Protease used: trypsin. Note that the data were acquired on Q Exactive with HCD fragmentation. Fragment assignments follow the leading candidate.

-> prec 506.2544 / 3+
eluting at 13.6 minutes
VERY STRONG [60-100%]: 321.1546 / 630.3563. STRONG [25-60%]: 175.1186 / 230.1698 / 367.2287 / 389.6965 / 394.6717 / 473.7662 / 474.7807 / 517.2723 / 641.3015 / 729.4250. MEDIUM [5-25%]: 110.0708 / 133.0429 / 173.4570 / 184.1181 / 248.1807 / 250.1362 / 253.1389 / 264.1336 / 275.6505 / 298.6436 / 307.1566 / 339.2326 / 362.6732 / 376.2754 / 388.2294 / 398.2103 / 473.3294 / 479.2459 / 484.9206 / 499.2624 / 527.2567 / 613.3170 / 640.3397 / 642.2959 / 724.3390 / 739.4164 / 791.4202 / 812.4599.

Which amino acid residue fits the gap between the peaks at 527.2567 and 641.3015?
Spacing 114.0448 -> asparagine (N), residue mass 114.0429.

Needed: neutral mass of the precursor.
1515.741 Da; that is (m/z − 1.00728) times 3.

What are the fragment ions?
175.1186 is y1; 388.2294 is y3; 517.2723 is y4; 630.3563 is y5; 729.4250 is y6; 367.2287 is b1; 184.1181 is b1^2+; 527.2567 is b2; 264.1336 is b2^2+; 641.3015 is b3; 321.1546 is b3^2+; 394.6717 is b4^2+; 250.1362 is y4-H2O^2+; 812.4599 is y7-CH4SO; 724.3390 is b4-CH4SO; 339.2326 is a1; 499.2624 is a2; 484.9206 is precursor-CH4SO^3+; 110.0708 is Imm-H; 133.0429 is Imm-C(cam); 230.1698 is cleaved tag

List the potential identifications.
[TMT6plex]-HC[Carbamidomethyl]NM[Oxidation]VLENVR [secure]

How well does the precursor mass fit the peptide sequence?
The m/z should be 506.2569 in theory, so the error is -5.0 ppm.

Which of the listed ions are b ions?
b1, b2, b3 and b4.

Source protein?
snRNP core protein D2 (C24_LOCUS16545, A0A5S9XN75), residues 772 to 781; the same sequence is also encoded elsewhere (other genes: 4).

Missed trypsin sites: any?
None present.